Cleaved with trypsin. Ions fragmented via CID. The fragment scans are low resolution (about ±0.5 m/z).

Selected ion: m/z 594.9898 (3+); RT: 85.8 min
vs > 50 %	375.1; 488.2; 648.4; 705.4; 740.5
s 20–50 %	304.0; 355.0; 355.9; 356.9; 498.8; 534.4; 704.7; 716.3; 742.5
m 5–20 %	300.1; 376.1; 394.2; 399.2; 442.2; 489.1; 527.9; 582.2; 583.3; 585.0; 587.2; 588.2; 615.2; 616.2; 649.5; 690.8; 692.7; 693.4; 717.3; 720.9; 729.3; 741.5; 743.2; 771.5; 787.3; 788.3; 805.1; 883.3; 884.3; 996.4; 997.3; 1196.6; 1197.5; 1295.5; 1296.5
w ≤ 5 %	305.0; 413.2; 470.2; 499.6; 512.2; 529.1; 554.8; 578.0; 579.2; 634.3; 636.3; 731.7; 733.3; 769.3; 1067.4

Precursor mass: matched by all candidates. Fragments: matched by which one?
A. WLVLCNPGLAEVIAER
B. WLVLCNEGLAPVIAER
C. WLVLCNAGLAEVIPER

WLVLCNPGLAEVIAER, listed as A. The b and y ion matches total 22 for A, 16 for B and 11 for C.

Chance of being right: 0.99
Peak annotations:
304.0	y2
375.1	y3
488.2	y4
716.3	y6
787.3	y7
394.2	y7(2+)
527.9	y10(2+)
585.0	y11(2+)
636.3	y12(2+)
692.7	y13(2+)
742.5	y14(2+)
300.1	b2
399.2	b3
512.2	b4
615.2	b5
729.3	b6
883.3	b8
996.4	b9
498.8	b9(2+)
1067.4	b10
534.4	b10(2+)
1196.6	b11
1295.5	b12
648.4	b12(2+)
705.4	b13(2+)
740.5	b14(2+)
805.1	b15(2+)
769.3	y7-H2O
733.3	y14-H2O(2+)
587.2	y5 or a5
376.1	y3 isotope
489.1	y4 isotope
717.3	y6 isotope
788.3	y7 isotope
884.3	b8 isotope
997.3	b9 isotope
1197.5	b11 isotope
1296.5	b12 isotope